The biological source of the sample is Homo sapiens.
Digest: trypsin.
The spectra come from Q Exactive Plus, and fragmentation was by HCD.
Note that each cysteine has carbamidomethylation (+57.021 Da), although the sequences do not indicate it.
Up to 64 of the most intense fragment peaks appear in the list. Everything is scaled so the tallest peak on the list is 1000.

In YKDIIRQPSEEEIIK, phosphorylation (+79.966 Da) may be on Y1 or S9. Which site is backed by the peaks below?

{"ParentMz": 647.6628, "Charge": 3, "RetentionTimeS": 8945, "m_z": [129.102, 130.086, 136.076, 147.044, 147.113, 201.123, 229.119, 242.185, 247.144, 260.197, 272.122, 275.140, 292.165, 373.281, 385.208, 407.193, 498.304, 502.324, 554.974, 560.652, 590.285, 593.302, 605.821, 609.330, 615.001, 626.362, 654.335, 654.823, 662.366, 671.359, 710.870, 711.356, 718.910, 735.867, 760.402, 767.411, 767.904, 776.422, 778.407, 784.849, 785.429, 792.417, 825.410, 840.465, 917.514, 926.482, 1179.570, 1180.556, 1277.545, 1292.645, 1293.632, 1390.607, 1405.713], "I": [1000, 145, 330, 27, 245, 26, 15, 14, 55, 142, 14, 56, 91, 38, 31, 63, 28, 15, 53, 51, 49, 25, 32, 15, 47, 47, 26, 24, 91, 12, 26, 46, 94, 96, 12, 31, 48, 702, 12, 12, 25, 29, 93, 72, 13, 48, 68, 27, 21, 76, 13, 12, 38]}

The site is S9, and the peptide is written YKDIIRQPS[Phospho]EEEIIK. The modification must be on S9, not on Y1, to fit b2 at 292.165, b3 at 407.193 and y13²⁺ at 825.410.

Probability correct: 0.99
Labelled peaks:
147.113 → y1
260.197 → y2
373.281 → y3
502.324 → y4
760.402 → y6
711.356 → y11²⁺
767.904 → y12²⁺
825.410 → y13²⁺
292.165 → b2
407.193 → b3
917.514 → b7
784.849 → b12²⁺
129.102 → y1-H2O
130.086 → y1-NH3
242.185 → y2-H2O
926.482 → y8-H3PO4
605.821 → y10-H3PO4²⁺
662.366 → y11-H3PO4²⁺
718.910 → y12-H3PO4²⁺
776.422 → y13-H3PO4²⁺
840.465 → y14-H3PO4²⁺
275.140 → b2-NH3
735.867 → b12-H3PO4²⁺
615.001 → prec-H3PO4³⁺
201.123 → internal-DI-CO
229.119 → internal-DI
498.304 → internal-DIIR
136.076 → immonium Y